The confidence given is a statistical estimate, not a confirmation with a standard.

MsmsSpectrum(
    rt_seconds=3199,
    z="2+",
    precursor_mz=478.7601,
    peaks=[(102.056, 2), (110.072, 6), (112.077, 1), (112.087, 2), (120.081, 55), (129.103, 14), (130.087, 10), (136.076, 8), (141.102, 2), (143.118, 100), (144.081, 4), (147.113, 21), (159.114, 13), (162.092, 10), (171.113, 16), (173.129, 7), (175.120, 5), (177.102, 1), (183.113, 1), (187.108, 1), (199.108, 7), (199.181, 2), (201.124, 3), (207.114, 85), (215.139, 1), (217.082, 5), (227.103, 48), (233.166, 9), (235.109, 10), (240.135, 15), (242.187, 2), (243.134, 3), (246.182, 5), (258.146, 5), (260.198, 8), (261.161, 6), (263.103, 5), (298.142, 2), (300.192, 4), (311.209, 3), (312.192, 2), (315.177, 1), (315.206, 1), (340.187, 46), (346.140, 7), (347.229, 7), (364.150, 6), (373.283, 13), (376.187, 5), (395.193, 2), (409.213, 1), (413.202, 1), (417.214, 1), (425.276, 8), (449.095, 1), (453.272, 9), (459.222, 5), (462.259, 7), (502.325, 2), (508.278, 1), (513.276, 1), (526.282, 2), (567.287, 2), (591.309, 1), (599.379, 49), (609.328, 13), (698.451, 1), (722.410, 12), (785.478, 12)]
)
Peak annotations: 147.113 [y1 +K], 246.182 [y2 +V], 347.229 [y3 +T], 462.259 [y4 +D], 609.328 [y5 +F], 722.410 [y6 +L], 235.109 [b2 +SF], 129.103 [y1-H2O], 130.087 [y1-NH3], 591.309 [y5-H2O], 207.114 [a2], 346.140 [internal-FDT-H2O], 364.150 [internal-FDT], 376.187 [internal-LFD], 120.081 [F immonium]
Call: SFLFDTVK
Certainty: near certain, 99%
Modifications: none
Elemental formula: C46H69N9O13
Intensity explained: 36%
Bond coverage: 6 of 7
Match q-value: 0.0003
Precursor neutral mass: 955.506 Da
Residues the ladder does not order: S1-F2
Looks chimeric with: GISVPELLK (2+), giving 171.113 [b2], 258.146 [b3], 260.198 [y2], 373.283 [y3], 502.325 [y4], 599.379 [y5], 698.451 [y6], 785.478 [y7]

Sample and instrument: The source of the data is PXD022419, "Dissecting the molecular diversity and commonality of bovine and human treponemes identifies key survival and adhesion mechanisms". Experimental condition: material: cell pellet. Proteolysis was carried out with trypsin. Acquired on Q Exactive.